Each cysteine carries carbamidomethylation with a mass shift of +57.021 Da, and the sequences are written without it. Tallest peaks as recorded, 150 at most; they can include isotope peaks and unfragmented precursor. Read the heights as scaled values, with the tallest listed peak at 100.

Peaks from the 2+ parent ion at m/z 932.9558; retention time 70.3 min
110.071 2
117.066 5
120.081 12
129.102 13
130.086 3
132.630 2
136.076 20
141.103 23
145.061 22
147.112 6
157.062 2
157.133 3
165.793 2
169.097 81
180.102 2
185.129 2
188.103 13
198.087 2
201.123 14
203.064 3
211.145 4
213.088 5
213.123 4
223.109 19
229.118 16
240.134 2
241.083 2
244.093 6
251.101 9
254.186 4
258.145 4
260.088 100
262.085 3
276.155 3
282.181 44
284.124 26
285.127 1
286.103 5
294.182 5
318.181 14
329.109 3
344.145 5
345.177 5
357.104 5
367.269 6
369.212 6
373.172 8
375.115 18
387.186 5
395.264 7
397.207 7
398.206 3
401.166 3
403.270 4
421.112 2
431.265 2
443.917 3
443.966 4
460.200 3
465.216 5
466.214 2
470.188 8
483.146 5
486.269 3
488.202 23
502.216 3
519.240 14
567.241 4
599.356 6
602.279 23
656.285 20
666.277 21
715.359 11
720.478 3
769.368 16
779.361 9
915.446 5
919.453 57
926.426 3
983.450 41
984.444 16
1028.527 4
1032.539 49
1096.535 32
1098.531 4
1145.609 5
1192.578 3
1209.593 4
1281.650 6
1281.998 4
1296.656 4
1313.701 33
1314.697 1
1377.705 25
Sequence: SGDLDPAIIGFIM[Oxidation]NEEK, 0.99
Mods: oxidation on M13 | Formula: C81H129N19O29S | Calculated monoisotopic mass: 1863.8924 Da | Cleavages seen: 13 of 16 | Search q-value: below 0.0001 | From protein: Acetate kinase (ackA, A0A0B7H073) | Location: 241-257 | Measured neutral mass: 1863.897 Da | Order not fixed by the main ion series: S1-G2, P6-A7, N14-E15
Ion assignments:
| m/z | ion |
|---|---|
| 147.112 | y1 +K |
| 276.155 | y2 +E |
| 519.240 | y4 +NE |
| 666.277 | y5 +M[Oxidation] |
| 779.361 | y6 +I |
| 926.426 | y7 +F |
| 983.450 | y8 +G |
| 1096.535 | y9 +I |
| 1377.705 | y12 +PAI |
| 145.061 | b2 +SG |
| 260.088 | b3 +D |
| 373.172 | b4 +L |
| 488.202 | b5 +D |
| 656.285 | b7 +PA |
| 769.368 | b8 +I |
| 129.102 | y1-H2O |
| 130.086 | y1-NH3 |
| 258.145 | y2-H2O |
| 387.186 | y3-H2O |
| 502.216 | y4-NH3 |
| 602.279 | y5-CH4SO |
| 715.359 | y6-CH4SO |
| 919.453 | y8-CH4SO |
| 1032.539 | y9-CH4SO |
| 470.188 | b5-H2O |
| 567.241 | b6-H2O |
| 117.066 | a2 |
| 345.177 | a4 |
| 460.200 | a5 |
| 282.181 | internal PAI |
| 284.124 | internal DPA |
| 318.181 | internal IGF |
| 344.145 | internal DLD |
| 395.264 | internal PAII |
| 397.207 | internal LDPA |
| 401.166 | internal GDLD |
| 431.265 | internal IIGF |
| 465.216 | internal GFIM[Oxidation] |
| 599.356 | internal PAIIGF |
| 120.081 | imm. F |
| 285.127 | internal DPA iso1 |

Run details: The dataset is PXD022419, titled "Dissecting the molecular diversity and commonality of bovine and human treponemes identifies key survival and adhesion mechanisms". The digestion used trypsin. Instrument | Q Exactive.